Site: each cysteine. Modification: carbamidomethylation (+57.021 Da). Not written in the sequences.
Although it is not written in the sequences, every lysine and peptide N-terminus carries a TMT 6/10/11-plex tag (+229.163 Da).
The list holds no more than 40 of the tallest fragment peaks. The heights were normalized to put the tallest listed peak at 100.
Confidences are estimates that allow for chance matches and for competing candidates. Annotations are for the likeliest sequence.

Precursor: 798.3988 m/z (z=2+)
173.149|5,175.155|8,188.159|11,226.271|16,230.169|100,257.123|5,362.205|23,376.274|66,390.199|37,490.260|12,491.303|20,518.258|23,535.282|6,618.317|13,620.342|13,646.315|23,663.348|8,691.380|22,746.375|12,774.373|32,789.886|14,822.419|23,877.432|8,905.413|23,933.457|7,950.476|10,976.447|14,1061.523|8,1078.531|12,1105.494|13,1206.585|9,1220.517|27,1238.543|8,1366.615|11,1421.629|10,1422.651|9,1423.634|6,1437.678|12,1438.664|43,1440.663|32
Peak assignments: 376.274 [y1 +K], 491.303 [y2 +D], 620.342 [y3 +E], 691.380 [y4 +A], 822.419 [y5 +M], 950.476 [y6 +Q], 1078.531 [y7 +Q], 1206.585 [y8 +Q], 390.199 [b1 +C], 518.258 [b2 +Q], 646.315 [b3 +Q], 774.373 [b4 +Q], 905.413 [b5 +M], 976.447 [b6 +A], 1105.494 [b7 +E], 1220.517 [b8 +D], 933.457 [y6-NH3], 362.205 [a1], 490.260 [a2], 618.317 [a3], 746.375 [a4], 789.886 [p-NH3(2+)], 257.123 [internal-QQ], 230.169 [tag ion]
Top hit: CQQQMAEDK
Probability correct: 99%
Monoisotopic mass: 1594.7849 Da; Error: -1.2 ppm; Share of listed intensity explained: 73%; Backbone bonds with an ion: 8 of 8; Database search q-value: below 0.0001; Organism: Homo sapiens; Precursor neutral mass: 1594.783 Da

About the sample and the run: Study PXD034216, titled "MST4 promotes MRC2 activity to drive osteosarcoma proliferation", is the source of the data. The sample under study is from Homo sapiens. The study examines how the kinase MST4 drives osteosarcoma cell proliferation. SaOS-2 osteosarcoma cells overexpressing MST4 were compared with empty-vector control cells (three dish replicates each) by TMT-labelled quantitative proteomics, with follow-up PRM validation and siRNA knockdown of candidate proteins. Experimental condition: strain: SaOS-2; material: osteosarcoma cells; tmt mix: MST4 overexpression and empty vector control, three replicates each. Cleavage enzyme: trypsin. Which instrument and fragmentation? Orbitrap Fusion and HCD.